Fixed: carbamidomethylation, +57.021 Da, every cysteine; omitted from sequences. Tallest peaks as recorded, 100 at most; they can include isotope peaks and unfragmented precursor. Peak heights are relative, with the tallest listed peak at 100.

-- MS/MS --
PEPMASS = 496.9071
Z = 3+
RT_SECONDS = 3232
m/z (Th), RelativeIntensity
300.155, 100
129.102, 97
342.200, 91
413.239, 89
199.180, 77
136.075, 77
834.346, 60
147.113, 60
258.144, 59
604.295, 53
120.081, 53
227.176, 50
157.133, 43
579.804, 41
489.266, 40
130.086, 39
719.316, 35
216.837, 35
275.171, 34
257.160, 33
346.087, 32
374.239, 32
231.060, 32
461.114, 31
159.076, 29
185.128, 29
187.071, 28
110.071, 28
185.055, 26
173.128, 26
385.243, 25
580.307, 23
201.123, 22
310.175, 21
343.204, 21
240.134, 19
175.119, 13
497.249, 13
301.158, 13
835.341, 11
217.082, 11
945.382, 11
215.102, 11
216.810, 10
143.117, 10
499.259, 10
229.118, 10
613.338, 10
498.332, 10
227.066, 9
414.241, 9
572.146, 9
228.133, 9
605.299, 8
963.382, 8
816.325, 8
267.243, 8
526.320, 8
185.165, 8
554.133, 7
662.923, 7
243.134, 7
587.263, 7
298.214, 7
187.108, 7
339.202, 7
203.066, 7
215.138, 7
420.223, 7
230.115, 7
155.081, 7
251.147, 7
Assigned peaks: 147.11 y1 | 275.17 y2 | 374.24 y3 | 489.27 y4 | 604.30 y5 | 719.32 y6 | 834.35 y7 | 963.38 y8 | 227.18 b2 | 342.20 b3 | 413.24 b4 | 526.32 b5 | 129.10 y1-18 | 130.09 y1-17 | 257.16 y2-18 | 258.14 y2-17 | 587.26 y5-17 | 816.33 y7-18 | 945.38 y8-18 | 199.18 a2 | 385.24 a4 | 157.13 internal AL-28 | 159.08 internal DA-28 | 185.13 internal AL | 187.07 internal DA | 187.11 internal DV-28 | 201.12 internal ID-28 | 203.07 internal DD-28 | 215.10 internal DV | 215.14 internal LE-28 | 228.13 internal VQ | 229.12 internal ID | 231.06 internal DD | 243.13 internal LE | 300.16 internal IDA | 346.09 internal DDD | 461.11 internal DDDD | 301.16 internal IDA iso1 | 343.20 b3 iso1 | 414.24 b4 iso1 | 605.30 y5 iso1
Peptide candidates:
  LIDALEDDDDVQK (confidence 99%)
Elemental formula: C62H101N15O27
Monoisotopic mass: 1487.6991 Da
Matched intensity: 72%
Source protein: Probable transcriptional regulatory protein SMU_1789c (SMU_1789c, Q8DSJ4)
Protein positions: 218-230
Organism: Streptococcus mutans
Precursor neutral mass: 1487.699 Da
Residues the ladder does not order: none

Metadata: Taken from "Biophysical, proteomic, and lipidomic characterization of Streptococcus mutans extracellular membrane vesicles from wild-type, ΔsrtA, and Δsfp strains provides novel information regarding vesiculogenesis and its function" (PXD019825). The sample was sourced from Streptococcus mutans serotype C. Sample conditions: material: cytoplasmic membrane; medium: Terleckyj defined medium; genotype: srtA deletion. For digestion, trypsin was used. These spectra were measured on Q Exactive HF.